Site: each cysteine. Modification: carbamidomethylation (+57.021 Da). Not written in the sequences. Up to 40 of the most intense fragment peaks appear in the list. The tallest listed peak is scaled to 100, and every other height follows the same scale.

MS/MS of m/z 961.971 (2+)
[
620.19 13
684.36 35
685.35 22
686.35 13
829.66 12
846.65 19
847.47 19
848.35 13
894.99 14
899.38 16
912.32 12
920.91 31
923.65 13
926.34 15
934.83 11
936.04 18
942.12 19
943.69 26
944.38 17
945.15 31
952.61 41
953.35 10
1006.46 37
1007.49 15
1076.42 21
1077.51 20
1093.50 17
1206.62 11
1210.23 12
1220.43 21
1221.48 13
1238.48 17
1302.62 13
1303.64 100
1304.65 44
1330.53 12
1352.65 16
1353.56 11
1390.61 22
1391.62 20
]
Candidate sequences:
1. VMSSGASPLSPDVMEFLR - high, 90%
Observed mass: 1921.927 Da
Marked peaks: 620.19 b7; 899.38 b10-H2O; 912.32 y17++; 952.61 precursor-H2O++; 1006.46 y8; 1007.49 y8 M+1; 1076.42 y9-NH3; 1093.50 y9; 1206.62 y10; 1303.64 y11; 1304.65 y11 M+1; 1390.61 y12; 1391.62 y12 M+1

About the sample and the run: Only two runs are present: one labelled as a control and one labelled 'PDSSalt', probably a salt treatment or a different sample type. Digestion was done with trypsin. Acquired with CID fragmentation. Fragment tolerance: 0.5 m/z.